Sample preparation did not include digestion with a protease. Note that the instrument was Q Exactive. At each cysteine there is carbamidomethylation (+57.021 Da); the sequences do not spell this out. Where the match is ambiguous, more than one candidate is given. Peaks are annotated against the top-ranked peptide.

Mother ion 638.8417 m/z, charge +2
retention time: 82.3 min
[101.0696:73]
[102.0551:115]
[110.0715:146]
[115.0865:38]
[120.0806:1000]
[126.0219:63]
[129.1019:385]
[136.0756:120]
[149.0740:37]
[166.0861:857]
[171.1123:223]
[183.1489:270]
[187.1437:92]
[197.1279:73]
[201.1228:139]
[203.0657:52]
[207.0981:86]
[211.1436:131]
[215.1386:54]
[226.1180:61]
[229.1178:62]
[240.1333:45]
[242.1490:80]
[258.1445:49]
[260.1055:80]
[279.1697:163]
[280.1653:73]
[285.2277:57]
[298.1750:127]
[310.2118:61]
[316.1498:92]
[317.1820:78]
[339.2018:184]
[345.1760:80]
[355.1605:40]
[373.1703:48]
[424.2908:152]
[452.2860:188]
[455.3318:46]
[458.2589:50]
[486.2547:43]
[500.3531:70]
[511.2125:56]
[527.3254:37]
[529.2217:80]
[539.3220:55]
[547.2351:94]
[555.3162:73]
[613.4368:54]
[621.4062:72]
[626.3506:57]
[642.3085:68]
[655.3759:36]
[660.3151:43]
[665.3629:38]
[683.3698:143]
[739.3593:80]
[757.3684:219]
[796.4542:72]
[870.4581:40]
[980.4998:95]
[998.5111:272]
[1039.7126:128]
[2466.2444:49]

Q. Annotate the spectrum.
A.
  120.0806 F immonium
  166.0861 y1+
  998.5111 b11+
  183.1489 internal PI-CO
  171.1123 b2+
  452.2860 b5+
  339.2018 b4+
  279.1697 y2+
  424.2908 a5+
  683.3698 b8+
  201.1228 internal IS
  211.1436 internal PI
  298.1750 internal PIS
  980.4998 b11-H2O+
  316.1498 internal LSD
  345.1760 internal ISSG
  242.1490 b3+
  280.1653 internal PIS-H2O
  555.3162 internal PISSGL
  796.4542 b9+
  229.1178 internal DL
  226.1180 internal GAP
  626.3506 b7+
  539.3220 b6+
  203.0657 internal SD
  258.1445 internal SGL
  373.1703 internal GLSD
  240.1333 internal SGL-H2O
  665.3629 b8-H2O+
  655.3759 a8+

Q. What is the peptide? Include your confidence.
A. LGAPISSGLSDLF
Conf.: firm